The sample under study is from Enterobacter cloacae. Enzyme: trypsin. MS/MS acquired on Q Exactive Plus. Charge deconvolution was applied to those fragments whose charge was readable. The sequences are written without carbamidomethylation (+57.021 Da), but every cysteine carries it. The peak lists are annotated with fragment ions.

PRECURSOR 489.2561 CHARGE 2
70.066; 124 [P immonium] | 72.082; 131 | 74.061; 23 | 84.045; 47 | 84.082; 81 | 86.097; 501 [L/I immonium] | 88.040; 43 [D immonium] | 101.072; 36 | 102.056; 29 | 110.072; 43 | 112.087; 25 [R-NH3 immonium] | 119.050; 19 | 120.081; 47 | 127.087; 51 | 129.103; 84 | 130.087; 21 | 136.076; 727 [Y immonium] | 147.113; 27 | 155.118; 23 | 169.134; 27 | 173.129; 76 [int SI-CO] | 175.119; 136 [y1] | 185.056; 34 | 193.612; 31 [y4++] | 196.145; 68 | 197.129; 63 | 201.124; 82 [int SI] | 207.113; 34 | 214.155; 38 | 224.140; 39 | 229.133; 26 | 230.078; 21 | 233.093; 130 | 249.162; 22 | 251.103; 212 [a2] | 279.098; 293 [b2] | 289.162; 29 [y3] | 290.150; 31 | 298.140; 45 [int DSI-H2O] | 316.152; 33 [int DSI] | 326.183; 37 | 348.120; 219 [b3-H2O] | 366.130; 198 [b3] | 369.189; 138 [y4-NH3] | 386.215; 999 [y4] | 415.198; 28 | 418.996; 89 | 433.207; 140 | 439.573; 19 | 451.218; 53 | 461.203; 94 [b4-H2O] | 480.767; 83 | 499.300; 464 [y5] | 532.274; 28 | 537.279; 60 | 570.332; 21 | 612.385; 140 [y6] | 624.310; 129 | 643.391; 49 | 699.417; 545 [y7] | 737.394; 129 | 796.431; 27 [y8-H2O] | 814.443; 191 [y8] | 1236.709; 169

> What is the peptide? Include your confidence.
YDSIIPGGR - 0.99

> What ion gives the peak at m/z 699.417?
Ion: y7. m/z: 699.417. Corresponds to the last 7 residues (SIIPGGR), charge 1+.